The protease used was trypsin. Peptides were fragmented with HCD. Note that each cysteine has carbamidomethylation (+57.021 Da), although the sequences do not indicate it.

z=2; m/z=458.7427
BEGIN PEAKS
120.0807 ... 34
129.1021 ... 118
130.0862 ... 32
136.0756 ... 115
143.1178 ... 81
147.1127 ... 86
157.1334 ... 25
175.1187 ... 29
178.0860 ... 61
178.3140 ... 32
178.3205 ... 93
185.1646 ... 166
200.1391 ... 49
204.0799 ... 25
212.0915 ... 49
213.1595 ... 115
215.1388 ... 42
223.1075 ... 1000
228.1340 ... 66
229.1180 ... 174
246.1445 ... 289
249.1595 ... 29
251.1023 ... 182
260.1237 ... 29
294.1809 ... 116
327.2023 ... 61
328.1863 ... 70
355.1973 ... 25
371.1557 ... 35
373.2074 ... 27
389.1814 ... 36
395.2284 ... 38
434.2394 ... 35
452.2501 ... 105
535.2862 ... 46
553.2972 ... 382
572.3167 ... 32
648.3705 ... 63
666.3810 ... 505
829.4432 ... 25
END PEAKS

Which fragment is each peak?
147.1127,y1+ +K
294.1809,y2+ +F
395.2284,y3+ +T
452.2501,y4+ +G
553.2972,y5+ +T
666.3810,y6+ +I
829.4432,y7+ +Y
251.1023,b2+ +SY
129.1021,y1-H2O+
130.0862,y1-NH3+
434.2394,y4-H2O+
535.2862,y5-H2O+
648.3705,y6-H2O+
223.1075,a2+
215.1388,internal IT
260.1237,internal TGT
373.2074,internal ITGT
120.0807,immonium F
136.0756,immonium Y

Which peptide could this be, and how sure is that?
SYITGTFK
Confidence: 0.99

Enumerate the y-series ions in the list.
y1, y2, y3, y4, y5, y6 and y7.

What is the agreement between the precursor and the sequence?
The computed m/z is 458.7424; the error is therefore +0.7 ppm.

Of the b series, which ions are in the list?
b2.